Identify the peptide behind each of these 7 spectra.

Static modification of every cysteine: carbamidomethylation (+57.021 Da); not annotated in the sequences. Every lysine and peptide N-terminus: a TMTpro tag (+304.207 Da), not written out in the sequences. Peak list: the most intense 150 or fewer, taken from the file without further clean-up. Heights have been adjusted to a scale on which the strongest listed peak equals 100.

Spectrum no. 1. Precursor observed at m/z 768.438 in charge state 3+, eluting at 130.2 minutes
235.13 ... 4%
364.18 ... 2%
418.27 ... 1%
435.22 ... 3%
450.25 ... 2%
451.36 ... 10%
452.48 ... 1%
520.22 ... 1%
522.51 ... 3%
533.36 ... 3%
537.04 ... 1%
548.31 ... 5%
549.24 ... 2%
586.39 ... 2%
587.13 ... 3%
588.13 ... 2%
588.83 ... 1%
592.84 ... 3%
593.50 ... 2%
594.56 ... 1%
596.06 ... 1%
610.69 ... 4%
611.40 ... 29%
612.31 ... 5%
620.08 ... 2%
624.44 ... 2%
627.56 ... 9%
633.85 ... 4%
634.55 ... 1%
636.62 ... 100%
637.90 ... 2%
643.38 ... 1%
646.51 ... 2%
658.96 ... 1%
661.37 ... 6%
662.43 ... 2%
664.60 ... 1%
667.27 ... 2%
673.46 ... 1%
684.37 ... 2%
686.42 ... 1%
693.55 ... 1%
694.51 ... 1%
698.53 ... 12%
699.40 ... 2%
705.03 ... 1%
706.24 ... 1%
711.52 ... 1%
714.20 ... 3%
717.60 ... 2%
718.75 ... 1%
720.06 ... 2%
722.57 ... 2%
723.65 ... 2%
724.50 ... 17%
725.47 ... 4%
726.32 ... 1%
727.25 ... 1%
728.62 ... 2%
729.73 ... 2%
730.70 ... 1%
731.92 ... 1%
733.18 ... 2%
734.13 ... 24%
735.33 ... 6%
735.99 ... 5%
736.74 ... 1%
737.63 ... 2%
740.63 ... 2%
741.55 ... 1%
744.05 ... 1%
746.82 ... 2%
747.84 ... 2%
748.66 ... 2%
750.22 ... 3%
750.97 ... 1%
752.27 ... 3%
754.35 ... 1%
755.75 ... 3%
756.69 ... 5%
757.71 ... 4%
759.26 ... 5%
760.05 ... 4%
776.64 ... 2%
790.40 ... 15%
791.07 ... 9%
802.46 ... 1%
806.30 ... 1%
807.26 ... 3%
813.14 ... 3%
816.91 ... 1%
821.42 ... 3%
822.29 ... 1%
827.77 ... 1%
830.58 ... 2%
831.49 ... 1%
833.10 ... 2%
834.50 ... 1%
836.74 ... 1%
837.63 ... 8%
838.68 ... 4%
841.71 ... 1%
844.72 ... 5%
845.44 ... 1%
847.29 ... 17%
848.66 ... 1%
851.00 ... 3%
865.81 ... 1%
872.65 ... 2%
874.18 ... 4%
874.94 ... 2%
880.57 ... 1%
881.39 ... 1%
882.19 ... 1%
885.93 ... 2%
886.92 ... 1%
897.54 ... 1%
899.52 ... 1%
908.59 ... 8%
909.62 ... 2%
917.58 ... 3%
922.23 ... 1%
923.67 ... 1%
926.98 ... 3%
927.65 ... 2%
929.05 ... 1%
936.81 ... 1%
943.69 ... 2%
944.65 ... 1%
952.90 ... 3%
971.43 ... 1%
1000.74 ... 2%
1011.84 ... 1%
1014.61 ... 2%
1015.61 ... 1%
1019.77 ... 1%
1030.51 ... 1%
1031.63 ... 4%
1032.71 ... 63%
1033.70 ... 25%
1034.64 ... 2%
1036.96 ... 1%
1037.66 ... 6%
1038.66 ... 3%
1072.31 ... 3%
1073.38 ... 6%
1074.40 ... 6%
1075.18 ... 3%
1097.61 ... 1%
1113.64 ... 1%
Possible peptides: {"IDLLASDPHEALICK": "99%"}
Formula: C90[13C]14H173N21[15N]4O30S | Share of listed intensity explained: 58% | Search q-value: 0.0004 | Protein match: Breast cancer type 1 susceptibility protein (BRCA1, P38398) | Residues: 429-443
Fragment annotation: 451.36 [y(1)]; 452.48 [y(1) M+1]; 533.36 [b(2)]; 611.40 [y(2)]; 612.31 [y(2) M+1]; 627.56 [y(8)-H2O^2]; 636.62 [y(8)^2]; 698.53 [b(10)^2]; 724.50 [y(3)]; 725.47 [y(3) M+1]; 734.13 [b(11)^2]; 737.63 [y(10)^2]; 790.40 [b(12)^2]; 830.58 [b(5)]; 831.49 [b(5) M+1]; 837.63 [y(4)]; 838.68 [y(4) M+1]; 847.29 [b(13)^2]; 908.59 [y(5)]; 909.62 [y(5) M+1]; 917.58 [b(6)]; 1032.71 [b(7)]; 1033.70 [b(7) M+1]; 1037.66 [y(6)]; 1038.66 [y(6) M+1]

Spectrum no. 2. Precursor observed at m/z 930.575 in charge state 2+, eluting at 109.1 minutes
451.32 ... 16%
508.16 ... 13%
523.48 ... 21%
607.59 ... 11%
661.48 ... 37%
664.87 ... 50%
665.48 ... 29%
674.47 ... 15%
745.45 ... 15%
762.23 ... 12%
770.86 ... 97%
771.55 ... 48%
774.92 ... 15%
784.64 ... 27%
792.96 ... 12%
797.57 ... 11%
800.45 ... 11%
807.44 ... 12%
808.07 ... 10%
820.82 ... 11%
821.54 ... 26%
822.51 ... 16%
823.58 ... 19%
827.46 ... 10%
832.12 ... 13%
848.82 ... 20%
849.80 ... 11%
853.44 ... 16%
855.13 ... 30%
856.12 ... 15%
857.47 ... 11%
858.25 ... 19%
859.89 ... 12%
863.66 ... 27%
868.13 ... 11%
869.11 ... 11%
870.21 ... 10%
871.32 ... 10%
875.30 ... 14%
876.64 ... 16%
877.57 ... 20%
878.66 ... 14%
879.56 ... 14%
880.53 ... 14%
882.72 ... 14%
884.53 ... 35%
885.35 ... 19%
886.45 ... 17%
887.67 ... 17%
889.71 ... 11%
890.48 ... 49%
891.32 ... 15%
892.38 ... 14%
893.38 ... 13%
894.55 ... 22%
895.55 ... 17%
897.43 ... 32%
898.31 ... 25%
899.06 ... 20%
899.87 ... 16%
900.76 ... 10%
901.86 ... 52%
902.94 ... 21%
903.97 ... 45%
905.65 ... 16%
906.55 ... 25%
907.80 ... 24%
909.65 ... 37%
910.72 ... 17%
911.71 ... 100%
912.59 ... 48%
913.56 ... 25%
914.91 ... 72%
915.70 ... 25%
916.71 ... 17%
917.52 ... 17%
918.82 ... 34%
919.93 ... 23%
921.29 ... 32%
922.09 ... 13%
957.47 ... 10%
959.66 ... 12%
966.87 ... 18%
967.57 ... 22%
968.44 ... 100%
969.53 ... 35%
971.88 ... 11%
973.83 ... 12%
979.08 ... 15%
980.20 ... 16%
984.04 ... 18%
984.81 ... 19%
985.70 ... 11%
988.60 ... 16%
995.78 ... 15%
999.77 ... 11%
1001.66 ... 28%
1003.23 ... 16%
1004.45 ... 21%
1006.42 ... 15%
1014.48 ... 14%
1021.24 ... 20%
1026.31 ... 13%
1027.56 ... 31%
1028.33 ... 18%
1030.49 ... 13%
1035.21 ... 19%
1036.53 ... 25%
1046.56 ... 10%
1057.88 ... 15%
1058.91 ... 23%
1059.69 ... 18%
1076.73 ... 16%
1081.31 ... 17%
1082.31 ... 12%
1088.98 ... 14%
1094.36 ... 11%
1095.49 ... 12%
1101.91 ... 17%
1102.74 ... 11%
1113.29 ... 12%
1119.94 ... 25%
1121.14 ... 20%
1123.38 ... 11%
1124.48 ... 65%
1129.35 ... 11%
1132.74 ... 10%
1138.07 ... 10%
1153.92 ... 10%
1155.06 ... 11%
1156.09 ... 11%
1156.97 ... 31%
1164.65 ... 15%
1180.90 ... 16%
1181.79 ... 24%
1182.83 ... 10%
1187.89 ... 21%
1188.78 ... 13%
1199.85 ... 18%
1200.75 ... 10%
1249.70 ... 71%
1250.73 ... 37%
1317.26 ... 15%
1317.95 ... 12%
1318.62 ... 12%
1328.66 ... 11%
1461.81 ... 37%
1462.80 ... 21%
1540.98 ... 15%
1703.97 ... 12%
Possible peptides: {"HLLETSTLPIK": "90%"}
Formula: C73[13C]14H148N16[15N]4O23 | Share of listed intensity explained: 4% | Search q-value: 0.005 | Protein match: Aftiphilin (AFTPH, Q6ULP2) | Residues: 677-687
Fragment annotation: 451.32 [y(1)]; 661.48 [y(3)]; 797.57 [b(4)]; 921.29 [p-H2O^2]; 967.57 [b(6)-H2O]

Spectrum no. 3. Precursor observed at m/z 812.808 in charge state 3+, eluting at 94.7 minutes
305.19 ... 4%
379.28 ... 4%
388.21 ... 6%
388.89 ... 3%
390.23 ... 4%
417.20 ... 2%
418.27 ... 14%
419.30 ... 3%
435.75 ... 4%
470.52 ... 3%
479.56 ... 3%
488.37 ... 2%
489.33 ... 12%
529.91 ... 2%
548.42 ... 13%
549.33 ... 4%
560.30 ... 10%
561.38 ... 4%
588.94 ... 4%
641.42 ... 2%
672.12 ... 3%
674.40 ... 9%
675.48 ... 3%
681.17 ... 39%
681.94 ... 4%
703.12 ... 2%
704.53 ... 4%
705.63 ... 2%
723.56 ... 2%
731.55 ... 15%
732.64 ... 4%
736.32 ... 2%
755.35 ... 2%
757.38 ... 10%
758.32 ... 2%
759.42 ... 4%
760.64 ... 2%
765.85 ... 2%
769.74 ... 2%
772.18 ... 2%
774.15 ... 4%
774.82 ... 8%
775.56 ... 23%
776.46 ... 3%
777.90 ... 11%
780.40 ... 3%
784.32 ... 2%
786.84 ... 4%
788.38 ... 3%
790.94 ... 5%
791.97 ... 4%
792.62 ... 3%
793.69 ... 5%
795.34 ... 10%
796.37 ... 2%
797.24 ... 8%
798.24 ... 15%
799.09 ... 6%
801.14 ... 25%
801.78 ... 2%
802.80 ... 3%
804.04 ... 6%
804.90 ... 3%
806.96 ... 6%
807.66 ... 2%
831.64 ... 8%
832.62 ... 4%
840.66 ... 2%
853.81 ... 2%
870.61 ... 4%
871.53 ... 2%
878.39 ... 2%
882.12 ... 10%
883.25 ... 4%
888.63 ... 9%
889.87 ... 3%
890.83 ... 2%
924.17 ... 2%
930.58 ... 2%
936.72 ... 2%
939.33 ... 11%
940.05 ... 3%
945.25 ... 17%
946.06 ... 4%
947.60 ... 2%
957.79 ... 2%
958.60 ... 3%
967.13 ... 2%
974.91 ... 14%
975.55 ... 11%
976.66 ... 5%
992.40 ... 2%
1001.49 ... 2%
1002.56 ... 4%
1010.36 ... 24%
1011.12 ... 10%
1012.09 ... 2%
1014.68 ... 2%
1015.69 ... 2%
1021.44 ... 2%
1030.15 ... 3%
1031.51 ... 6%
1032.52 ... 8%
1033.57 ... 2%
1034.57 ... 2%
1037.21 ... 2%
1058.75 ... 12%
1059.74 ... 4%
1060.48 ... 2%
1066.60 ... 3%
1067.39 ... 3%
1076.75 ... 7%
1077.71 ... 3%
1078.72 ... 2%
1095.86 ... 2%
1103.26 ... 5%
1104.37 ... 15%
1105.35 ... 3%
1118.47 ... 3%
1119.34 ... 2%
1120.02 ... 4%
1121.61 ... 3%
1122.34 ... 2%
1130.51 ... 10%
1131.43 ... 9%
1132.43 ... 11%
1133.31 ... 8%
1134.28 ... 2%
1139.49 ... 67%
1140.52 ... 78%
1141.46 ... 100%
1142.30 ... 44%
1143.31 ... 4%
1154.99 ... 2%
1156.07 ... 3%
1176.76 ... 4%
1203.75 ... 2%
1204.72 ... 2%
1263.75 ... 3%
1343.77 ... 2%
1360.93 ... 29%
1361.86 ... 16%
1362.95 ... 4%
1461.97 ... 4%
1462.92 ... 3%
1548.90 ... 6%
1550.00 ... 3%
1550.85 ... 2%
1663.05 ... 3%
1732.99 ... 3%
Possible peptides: {"LAANTLSTPSGSSLQRPK": "99%"}
Formula: C93[13C]14H184N26[15N]4O33 | Share of listed intensity explained: 33% | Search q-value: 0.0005 | Protein match: Biorientation of chromosomes in cell division protein 1-like 1 (BOD1L1, Q8NFC6) | Residues: 1089-1106
Fragment annotation: 418.27 [b(1)]; 419.30 [b(1) M+1]; 489.33 [b(2)]; 548.42 [y(2)]; 549.33 [y(2) M+1]; 560.30 [b(3)]; 561.38 [b(3) M+1]; 674.40 [b(4)]; 675.48 [b(4) M+1]; 681.17 [y(10)^2]; 704.53 [y(3)]; 705.63 [y(3) M+1]; 731.55 [y(11)^2]; 757.38 [b(5)-H2O]; 758.32 [b(5)-H2O M+1]; 831.64 [y(13)^2]; 882.12 [y(14)^2]; 888.63 [b(6)]; 939.33 [y(15)^2]; 945.25 [b(16)^2]; 974.91 [y(16)^2]; 975.55 [b(7)]; 976.66 [b(7) M+1]; 1010.36 [y(17)^2]; 1014.68 [y(6)-H2O]; 1032.52 [y(6)]; 1033.57 [y(6) M+1]; 1058.75 [b(8)-H2O]; 1059.74 [b(8)-H2O M+1]; 1076.75 [b(8)]; 1077.71 [b(8) M+1]; 1176.76 [y(8)]; 1263.75 [y(9)]; 1360.93 [y(10)]; 1361.86 [y(10) M+1]; 1461.97 [y(11)]; 1462.92 [y(11) M+1]; 1548.90 [y(12)]; 1550.00 [y(12) M+1]; 1732.99 [b(15)]

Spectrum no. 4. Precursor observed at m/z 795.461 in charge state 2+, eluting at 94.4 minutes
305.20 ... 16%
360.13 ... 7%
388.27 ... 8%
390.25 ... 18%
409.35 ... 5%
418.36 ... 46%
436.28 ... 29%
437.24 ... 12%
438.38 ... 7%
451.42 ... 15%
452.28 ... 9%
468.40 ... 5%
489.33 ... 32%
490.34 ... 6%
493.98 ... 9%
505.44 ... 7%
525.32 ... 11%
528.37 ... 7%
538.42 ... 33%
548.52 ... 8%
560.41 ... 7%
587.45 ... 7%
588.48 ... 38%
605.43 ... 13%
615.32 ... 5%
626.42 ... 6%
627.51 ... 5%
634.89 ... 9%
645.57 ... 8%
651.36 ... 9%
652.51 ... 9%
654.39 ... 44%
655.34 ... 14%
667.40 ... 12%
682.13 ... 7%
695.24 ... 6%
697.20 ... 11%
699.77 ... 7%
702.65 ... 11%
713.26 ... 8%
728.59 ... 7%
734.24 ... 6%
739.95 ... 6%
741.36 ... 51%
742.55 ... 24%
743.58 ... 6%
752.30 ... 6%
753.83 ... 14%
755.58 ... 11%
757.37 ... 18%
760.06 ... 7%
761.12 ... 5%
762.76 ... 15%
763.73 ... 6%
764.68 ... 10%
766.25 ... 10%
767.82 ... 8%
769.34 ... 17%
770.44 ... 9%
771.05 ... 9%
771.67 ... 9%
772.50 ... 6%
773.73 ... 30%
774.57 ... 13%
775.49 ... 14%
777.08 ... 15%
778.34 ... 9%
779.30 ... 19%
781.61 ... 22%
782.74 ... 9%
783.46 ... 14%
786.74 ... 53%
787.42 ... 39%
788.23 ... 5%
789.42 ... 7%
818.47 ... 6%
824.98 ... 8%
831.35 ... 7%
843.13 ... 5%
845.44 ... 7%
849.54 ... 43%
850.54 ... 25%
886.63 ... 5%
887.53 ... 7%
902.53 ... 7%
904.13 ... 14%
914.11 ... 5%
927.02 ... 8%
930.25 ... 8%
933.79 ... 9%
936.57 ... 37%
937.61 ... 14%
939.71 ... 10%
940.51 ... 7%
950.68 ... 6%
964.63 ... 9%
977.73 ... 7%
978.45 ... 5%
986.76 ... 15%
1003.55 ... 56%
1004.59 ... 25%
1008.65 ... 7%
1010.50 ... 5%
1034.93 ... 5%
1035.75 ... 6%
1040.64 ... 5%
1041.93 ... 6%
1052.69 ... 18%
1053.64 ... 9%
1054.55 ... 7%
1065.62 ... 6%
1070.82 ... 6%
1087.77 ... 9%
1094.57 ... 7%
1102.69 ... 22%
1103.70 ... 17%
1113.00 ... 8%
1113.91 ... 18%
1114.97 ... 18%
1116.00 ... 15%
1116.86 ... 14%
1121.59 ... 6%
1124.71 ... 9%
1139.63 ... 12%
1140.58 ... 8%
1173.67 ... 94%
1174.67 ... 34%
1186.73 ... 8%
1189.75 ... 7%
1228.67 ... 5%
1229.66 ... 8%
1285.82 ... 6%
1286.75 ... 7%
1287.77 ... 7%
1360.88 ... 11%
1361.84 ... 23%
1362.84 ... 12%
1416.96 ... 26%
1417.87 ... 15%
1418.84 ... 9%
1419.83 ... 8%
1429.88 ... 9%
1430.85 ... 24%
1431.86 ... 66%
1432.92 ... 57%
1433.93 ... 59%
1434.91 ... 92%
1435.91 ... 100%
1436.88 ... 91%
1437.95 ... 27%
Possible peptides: {"GYESPTLSK": "90%"}
Formula: C59[13C]14H118N12[15N]4O22 | Share of listed intensity explained: 20% | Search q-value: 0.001 | Protein match: Very large A-kinase anchor protein (CRYBG3, Q68DQ2) | Residues: 1931-1939
Fragment annotation: 451.42 [y(1)]; 525.32 [b(2)]; 538.42 [y(2)]; 626.42 [a(3)]; 651.36 [y(3)]; 654.39 [b(3)]; 655.34 [b(3) M+1]; 741.36 [b(4)]; 742.55 [b(4) M+1]; 786.74 [p-H2O^2]; 787.42 [p-NH3^2]; 849.54 [y(5)]; 850.54 [y(5) M+1]; 936.57 [y(6)]; 937.61 [y(6) M+1]; 1052.69 [b(7)]; 1053.64 [b(7) M+1]; 1065.62 [y(7)]; 1121.59 [b(8)-H2O]; 1139.63 [b(8)]; 1140.58 [b(8) M+1]; 1228.67 [y(8)]

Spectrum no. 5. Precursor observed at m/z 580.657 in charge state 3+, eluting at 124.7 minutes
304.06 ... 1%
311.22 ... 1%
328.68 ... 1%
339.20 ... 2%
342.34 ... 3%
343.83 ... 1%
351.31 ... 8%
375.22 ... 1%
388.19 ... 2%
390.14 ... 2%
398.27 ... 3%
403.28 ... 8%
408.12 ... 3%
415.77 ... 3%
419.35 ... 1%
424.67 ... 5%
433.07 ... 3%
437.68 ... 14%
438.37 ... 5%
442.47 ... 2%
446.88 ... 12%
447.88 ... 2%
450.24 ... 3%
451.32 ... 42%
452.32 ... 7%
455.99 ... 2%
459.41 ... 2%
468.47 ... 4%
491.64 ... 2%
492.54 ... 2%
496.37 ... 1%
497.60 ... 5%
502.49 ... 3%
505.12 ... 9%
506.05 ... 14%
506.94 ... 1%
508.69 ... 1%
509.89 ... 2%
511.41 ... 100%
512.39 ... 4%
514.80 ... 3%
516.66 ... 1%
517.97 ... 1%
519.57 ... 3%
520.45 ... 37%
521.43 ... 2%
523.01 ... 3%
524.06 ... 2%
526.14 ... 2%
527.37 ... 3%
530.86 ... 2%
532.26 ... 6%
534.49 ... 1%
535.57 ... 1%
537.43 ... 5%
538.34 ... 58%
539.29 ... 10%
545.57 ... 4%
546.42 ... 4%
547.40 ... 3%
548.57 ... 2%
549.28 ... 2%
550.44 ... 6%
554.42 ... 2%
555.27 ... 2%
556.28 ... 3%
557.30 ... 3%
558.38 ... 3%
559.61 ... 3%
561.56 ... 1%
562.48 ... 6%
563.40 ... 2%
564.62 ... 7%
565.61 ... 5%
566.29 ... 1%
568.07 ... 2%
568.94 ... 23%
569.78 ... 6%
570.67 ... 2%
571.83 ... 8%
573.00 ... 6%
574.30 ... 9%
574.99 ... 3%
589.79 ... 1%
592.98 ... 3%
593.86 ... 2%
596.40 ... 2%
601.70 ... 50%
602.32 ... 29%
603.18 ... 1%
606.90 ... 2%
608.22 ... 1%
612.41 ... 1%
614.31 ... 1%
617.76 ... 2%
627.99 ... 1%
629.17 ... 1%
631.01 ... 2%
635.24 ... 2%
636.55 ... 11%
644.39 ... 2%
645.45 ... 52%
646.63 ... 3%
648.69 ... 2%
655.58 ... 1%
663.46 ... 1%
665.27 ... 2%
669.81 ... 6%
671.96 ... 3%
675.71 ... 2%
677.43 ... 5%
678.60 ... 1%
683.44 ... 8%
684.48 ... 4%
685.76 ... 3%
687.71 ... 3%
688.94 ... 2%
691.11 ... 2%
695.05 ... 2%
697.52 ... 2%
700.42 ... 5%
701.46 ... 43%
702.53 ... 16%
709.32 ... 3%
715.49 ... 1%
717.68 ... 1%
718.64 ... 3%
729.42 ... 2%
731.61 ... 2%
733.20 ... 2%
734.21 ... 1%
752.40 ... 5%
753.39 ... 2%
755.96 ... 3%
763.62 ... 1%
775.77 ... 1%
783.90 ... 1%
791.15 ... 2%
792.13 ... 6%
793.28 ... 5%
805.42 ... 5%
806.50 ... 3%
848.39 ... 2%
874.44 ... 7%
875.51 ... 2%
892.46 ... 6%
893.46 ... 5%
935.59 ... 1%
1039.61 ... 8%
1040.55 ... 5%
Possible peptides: {"QLMQSFYSK": "99%"}
Formula: C67[13C]14H128N14[15N]4O21S | Share of listed intensity explained: 54% | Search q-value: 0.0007 | Protein match: Homeobox protein cut-like 1 (CUX1, P39880) | Residues: 487-495
Fragment annotation: 351.31 [y(3)^2]; 437.68 [b(5)-H2O^2]; 446.88 [b(5)^2]; 451.32 [y(1)]; 452.32 [y(1) M+1]; 511.41 [b(6)-H2O^2]; 520.45 [b(6)^2]; 538.34 [y(2)]; 539.29 [y(2) M+1]; 546.42 [b(2)]; 601.70 [b(7)^2]; 636.55 [b(8)-H2O^2]; 645.45 [b(8)^2]; 677.43 [b(3)]; 678.60 [b(3) M+1]; 701.46 [y(3)]; 702.53 [y(3) M+1]; 805.42 [b(4)]; 806.50 [b(4) M+1]; 892.46 [b(5)]; 1039.61 [b(6)]; 1040.55 [b(6) M+1]

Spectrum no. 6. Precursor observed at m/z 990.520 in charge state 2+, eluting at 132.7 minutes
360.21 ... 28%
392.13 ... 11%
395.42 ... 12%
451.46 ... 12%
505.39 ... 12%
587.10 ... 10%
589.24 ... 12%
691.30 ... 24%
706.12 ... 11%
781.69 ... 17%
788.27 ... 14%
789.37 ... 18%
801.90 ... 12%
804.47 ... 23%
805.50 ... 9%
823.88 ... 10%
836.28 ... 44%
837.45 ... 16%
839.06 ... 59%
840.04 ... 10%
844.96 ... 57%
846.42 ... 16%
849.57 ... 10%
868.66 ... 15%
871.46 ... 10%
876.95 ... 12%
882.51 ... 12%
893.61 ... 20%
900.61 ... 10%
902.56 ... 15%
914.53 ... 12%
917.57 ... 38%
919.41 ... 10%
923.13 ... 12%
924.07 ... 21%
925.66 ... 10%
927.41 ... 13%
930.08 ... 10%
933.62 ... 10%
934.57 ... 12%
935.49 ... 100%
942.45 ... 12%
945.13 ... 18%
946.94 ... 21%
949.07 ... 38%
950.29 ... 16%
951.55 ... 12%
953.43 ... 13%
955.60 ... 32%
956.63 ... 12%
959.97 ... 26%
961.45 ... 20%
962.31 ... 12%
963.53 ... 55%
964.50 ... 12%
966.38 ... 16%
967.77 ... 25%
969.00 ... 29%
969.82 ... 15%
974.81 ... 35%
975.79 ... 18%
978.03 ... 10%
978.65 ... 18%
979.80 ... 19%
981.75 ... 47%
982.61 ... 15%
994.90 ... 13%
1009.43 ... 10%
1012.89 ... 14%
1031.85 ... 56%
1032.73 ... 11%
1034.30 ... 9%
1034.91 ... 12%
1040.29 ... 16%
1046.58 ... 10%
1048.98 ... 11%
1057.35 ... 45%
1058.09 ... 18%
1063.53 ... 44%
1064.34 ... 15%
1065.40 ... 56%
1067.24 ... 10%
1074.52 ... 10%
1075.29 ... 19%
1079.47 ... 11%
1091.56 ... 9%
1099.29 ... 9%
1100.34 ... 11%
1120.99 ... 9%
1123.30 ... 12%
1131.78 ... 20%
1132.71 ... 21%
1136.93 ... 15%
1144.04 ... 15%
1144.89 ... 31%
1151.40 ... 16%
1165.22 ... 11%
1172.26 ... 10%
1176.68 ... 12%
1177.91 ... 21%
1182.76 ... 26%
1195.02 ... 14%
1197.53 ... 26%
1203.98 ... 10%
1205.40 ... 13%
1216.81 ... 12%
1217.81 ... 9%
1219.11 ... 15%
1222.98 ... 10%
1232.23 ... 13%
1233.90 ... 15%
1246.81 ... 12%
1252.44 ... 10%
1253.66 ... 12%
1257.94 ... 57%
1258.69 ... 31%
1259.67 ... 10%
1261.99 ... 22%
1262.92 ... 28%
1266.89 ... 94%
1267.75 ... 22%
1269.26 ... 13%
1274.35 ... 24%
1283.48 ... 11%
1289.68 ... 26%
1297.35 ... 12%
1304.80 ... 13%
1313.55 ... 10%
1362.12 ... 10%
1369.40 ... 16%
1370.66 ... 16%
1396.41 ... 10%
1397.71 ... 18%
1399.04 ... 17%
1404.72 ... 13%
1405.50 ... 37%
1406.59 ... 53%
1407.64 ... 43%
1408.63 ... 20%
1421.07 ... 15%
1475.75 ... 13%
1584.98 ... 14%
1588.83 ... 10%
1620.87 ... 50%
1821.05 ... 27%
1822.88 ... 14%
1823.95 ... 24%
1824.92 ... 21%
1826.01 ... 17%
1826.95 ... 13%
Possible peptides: {"SLGELINICSNDGQR": "90%"}
Formula: C75[13C]7H139N23[15N]2O29S | Share of listed intensity explained: 18% | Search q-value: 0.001 | Protein match: ATP-binding cassette sub-family C member 5 (ABCC5, O15440) | Residues: 272-286
Fragment annotation: 360.21 [y(3)]; 392.13 [b(1)]; 505.39 [b(2)]; 589.24 [y(5)]; 691.30 [b(4)]; 804.47 [b(5)]; 805.50 [b(5) M+1]; 836.28 [y(7)]; 837.45 [y(7) M+1]; 917.57 [b(6)]; 981.75 [p-H2O^2]; 1031.85 [b(7)]; 1032.73 [b(7) M+1]; 1063.53 [y(9)]; 1064.34 [y(9) M+1]; 1144.89 [b(8)]; 1176.68 [y(10)]; 1289.68 [y(11)]; 1304.80 [b(9)]; 1475.75 [y(13)]; 1588.83 [y(14)]; 1620.87 [b(12)]

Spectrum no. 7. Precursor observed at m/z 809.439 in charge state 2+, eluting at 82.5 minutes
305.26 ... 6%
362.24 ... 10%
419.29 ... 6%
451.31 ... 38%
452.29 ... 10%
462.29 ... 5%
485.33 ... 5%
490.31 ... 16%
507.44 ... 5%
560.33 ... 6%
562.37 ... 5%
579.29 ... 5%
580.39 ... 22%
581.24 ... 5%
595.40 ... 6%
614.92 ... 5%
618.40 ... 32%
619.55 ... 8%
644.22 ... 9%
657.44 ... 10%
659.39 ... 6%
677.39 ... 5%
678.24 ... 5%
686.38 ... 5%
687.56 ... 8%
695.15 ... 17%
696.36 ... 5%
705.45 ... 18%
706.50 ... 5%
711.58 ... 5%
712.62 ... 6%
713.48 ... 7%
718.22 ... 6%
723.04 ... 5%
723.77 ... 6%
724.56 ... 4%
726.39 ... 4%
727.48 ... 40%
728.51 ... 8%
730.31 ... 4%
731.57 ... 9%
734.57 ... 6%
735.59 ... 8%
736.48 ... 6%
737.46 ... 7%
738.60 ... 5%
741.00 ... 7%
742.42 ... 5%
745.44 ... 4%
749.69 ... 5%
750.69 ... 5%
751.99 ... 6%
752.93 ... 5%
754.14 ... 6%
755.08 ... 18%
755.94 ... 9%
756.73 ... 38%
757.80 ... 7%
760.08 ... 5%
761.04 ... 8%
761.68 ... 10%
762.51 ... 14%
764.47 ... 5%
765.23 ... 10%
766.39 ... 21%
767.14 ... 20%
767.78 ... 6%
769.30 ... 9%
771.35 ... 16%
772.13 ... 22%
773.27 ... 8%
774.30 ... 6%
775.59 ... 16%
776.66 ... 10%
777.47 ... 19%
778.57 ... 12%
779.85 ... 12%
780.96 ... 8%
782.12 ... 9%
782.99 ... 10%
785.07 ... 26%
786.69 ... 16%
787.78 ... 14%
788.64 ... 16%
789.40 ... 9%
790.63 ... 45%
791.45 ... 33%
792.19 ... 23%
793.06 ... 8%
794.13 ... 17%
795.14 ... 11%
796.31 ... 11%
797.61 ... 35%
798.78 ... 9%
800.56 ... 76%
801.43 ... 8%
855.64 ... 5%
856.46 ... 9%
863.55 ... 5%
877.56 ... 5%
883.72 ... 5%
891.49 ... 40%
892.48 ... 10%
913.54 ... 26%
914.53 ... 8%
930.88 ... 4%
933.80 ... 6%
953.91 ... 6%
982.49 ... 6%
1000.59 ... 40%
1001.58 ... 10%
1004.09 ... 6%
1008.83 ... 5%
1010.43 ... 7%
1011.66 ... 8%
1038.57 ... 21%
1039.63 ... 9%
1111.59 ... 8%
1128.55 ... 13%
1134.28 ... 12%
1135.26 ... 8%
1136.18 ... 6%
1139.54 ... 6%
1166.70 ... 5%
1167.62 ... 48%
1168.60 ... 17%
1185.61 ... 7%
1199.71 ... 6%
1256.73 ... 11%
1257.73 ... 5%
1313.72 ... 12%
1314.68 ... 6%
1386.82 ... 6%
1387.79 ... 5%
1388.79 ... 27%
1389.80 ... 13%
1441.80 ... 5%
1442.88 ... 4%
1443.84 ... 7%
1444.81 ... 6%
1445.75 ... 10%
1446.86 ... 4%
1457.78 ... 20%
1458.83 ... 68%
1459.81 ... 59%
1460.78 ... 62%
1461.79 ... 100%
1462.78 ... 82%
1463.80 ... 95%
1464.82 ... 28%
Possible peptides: {"GGAQSGEFEK": "99%"}
Formula: C58[13C]14H114N14[15N]4O23 | Share of listed intensity explained: 28% | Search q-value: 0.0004 | Protein match: Adenomatous polyposis coli protein (APC, P25054) | Residues: 1677-1686
Fragment annotation: 362.24 [b(1)]; 419.29 [b(2)]; 451.31 [y(1)]; 452.29 [y(1) M+1]; 462.29 [a(3)]; 490.31 [b(3)]; 562.37 [y(2)-H2O]; 580.39 [y(2)]; 581.24 [y(2) M+1]; 618.40 [b(4)]; 619.55 [b(4) M+1]; 677.39 [a(5)]; 705.45 [b(5)]; 706.50 [b(5) M+1]; 727.48 [y(3)]; 728.51 [y(3) M+1]; 745.44 [b(6)-NH3]; 762.51 [b(6)]; 800.56 [p-H2O^2]; 856.46 [y(4)]; 891.49 [b(7)]; 892.48 [b(7) M+1]; 913.54 [y(5)]; 914.53 [y(5) M+1]; 982.49 [y(6)-H2O]; 1000.59 [y(6)]; 1001.58 [y(6) M+1]; 1038.57 [b(8)]; 1039.63 [b(8) M+1]; 1111.59 [y(7)-NH3]; 1128.55 [y(7)]; 1167.62 [b(9)]; 1168.60 [b(9) M+1]; 1199.71 [y(8)]; 1256.73 [y(9)]; 1257.73 [y(9) M+1]

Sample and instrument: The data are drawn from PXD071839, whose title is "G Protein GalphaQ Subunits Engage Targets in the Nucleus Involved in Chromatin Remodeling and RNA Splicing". Sample source (organism): Homo sapiens. Sample details: strain: HEK293A; material: cells; extract: streptavidin pulldown of biotinylated proteins; multiplexed conditions: Galphaq(Q209L)-TurboID, Galphaq(wild type)-TurboID, TurboID-CaaX control. The digest was prepared with trypsin. Spectra were recorded on Orbitrap Fusion using CID fragmentation. Expect fragment mass errors of up to 0.5 m/z.